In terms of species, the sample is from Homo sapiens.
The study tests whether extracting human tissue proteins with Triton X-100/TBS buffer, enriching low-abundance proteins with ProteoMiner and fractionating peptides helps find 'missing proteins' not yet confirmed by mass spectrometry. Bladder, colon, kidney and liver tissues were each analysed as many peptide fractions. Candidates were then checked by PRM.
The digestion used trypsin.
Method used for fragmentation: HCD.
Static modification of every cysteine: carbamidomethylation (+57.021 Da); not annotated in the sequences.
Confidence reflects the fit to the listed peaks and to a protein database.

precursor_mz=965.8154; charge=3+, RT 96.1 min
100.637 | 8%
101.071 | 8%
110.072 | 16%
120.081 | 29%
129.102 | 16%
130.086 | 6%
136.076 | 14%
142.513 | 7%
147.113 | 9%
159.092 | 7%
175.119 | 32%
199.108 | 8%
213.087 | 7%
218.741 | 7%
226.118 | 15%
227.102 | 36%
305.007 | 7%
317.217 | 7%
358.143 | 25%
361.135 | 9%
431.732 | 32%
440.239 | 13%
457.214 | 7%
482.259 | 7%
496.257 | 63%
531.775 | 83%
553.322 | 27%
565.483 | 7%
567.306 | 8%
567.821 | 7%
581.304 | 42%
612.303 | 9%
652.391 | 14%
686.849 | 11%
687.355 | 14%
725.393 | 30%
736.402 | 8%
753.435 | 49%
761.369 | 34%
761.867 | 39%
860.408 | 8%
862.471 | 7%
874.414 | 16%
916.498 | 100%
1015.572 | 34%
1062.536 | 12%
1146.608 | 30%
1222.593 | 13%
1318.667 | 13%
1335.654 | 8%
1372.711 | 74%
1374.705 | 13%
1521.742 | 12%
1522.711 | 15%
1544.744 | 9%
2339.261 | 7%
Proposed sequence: [Acetyl]-QGWTVLHEAVSTGDPEMVYTVLQHR
How sure: probable
Mods: acetylation on the N-terminus
Molecular formula: C128H195N35O40S
Matched intensity: 44%
Cleavages seen: 10 of 24
Source protein: Ankyrin repeat domain-containing protein 13A (ANKRD13A, Q8IZ07)
Precursor neutral mass: 2894.424 Da
Order taken from the database: Q1-T12, G13-D14, P15-E16, Q23-H24
Annotation:
y1 175.12
y3 440.24
y4 553.32
y5 652.39
y6 753.44
y7 916.50
y8 1015.57
y9 1146.61
y11 1372.71
y11^2 686.85
y13 1544.74
y6-17 736.40
internal-PEM 358.14
internal-STGD 361.14
internal-PEMV 457.21
immonium Q 101.07
immonium H 110.07
immonium Y 136.08
immonium W 159.09
y11^2+i 687.36